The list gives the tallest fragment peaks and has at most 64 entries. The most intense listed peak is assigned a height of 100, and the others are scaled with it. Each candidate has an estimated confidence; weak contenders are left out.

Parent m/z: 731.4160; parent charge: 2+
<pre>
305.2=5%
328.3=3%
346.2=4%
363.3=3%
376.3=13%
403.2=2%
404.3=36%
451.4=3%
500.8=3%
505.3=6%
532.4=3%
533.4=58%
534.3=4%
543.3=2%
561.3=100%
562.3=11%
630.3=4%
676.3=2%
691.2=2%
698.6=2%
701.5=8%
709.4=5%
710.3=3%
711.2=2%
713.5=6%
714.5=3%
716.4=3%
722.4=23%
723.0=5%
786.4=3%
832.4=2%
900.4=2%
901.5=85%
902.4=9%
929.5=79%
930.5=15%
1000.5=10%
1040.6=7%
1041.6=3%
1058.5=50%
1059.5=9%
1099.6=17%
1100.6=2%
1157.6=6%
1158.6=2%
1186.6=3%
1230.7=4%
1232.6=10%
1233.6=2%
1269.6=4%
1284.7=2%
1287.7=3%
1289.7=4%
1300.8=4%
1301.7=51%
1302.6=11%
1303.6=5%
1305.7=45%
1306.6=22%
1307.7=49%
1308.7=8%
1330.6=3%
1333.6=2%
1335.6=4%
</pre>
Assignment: (+304.21)-VEPVGDVVSTR, 99%
Formula: C57[13C]7H109N15[15N]2O21 | Precursor mass error: +1.0 ppm | Bond coverage: 9 of 10 | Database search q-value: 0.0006 | From protein: Proliferation marker protein Ki-67 (MKI67, P46013) | Organism: Homo sapiens | Measured neutral mass: 1460.817 Da | Residues the ladder does not order: V4-G5
Explained peaks: 363.3 y3 +STR, 561.3 y5 +VV, 676.3 y6 +D, 832.4 y8 +VG, 929.5 y9 +P, 1058.5 y10 +E, 404.3 b1 +(+304.21)-V, 533.4 b2 +E, 630.3 b3 +P, 786.4 b5 +VG, 901.5 b6 +D, 1000.5 b7 +V, 1099.6 b8 +V, 1186.6 b9 +S, 1287.7 b10 +T, 346.2 y3-NH3, 543.3 y5-H2O, 1040.6 y10-H2O, 1269.6 b10-H2O, 376.3 a1, 505.3 a2, 701.5 a4, 722.4 precursor-H2O^2, 534.3 b2 isotope, 562.3 y5 isotope, 902.4 b6 isotope, 930.5 y9 isotope, 1041.6 y10-H2O isotope, 1059.5 y10 isotope, 1100.6 b8 isotope

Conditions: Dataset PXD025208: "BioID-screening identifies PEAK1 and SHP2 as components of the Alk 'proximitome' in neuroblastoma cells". The sample originates from Homo sapiens. Digestion protease: trypsin. Spectra were recorded on Orbitrap Fusion Lumos using CID fragmentation. Fragment m/z values are accurate only to about 0.5.